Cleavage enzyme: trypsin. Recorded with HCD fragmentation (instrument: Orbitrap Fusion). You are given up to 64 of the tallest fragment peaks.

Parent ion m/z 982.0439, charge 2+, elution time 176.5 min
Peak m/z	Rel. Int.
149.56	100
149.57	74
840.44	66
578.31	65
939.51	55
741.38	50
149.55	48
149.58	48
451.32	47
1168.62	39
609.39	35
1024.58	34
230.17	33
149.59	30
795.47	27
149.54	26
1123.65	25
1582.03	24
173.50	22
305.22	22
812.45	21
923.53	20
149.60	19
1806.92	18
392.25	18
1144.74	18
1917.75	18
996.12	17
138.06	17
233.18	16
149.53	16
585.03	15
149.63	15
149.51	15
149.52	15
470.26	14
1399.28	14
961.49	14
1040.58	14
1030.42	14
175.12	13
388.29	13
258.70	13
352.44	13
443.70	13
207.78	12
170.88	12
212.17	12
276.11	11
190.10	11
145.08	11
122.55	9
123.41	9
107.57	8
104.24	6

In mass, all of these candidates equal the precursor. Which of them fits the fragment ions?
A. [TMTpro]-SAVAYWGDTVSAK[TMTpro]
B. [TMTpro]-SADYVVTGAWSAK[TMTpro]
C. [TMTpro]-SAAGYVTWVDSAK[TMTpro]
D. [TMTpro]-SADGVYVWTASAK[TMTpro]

Answer: B ([TMTpro]-SADYVVTGAWSAK[TMTpro]).

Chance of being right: 99%
Peak identities:
  305.22 intact tag
  392.25 b1
  451.32 y1
  578.31 b3
  609.39 y3
  741.38 b4
  795.47 y4
  812.45 a5
  840.44 b5
  923.53 y6
  939.51 b6
  1024.58 y7
  1123.65 y8
  1168.62 b9